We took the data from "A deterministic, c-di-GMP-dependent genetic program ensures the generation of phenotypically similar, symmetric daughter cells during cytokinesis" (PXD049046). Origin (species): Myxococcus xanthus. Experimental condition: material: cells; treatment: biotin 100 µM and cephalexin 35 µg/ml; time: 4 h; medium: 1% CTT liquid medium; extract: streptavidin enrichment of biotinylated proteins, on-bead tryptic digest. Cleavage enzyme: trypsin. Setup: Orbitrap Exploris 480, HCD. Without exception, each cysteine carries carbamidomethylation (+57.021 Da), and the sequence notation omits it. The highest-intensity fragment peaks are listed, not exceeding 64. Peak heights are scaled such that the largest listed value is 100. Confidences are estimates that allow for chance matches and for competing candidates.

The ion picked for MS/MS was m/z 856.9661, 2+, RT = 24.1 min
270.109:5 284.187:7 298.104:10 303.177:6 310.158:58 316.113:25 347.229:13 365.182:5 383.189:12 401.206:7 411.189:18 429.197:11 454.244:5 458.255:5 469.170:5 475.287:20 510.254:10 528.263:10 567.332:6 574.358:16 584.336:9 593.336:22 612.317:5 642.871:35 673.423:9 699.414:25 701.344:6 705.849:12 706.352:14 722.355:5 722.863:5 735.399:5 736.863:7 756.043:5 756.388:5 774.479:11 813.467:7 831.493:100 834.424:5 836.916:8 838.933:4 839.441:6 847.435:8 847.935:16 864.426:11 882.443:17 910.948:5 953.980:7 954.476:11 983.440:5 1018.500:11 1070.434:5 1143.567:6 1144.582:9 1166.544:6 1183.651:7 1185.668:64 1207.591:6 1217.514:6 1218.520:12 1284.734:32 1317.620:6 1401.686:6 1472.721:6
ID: EGEIVK[Biotin]GTVVQVTK (prob. 90%)
Modified residues: biotinylation on K6
Chemical formula: C75H129N19O24S
Intensity explained: 60%
Bonds covered: 9 of 13
Taxon: Myxococcus xanthus
Peaks accounted for: 347.229 = y3, 475.287 = y4, 574.358 = y5, 673.423 = y6, 774.479 = y7, 831.493 = y8, 1185.668 = y9, 593.336 = y9^2, 1284.734 = y10, 642.871 = y10^2, 699.414 = y11^2, 316.113 = b3, 429.197 = b4, 528.263 = b5, 882.443 = b6, 458.255 = y4-17, 584.336 = y9-18^2, 298.104 = b3-18, 411.189 = b4-18, 510.254 = b5-18, 864.426 = b6-18, 401.206 = a4, 454.244 = int. VK[Biotin], 567.332 = int. IVK[Biotin], 612.317 = int. VK[Biotin]GT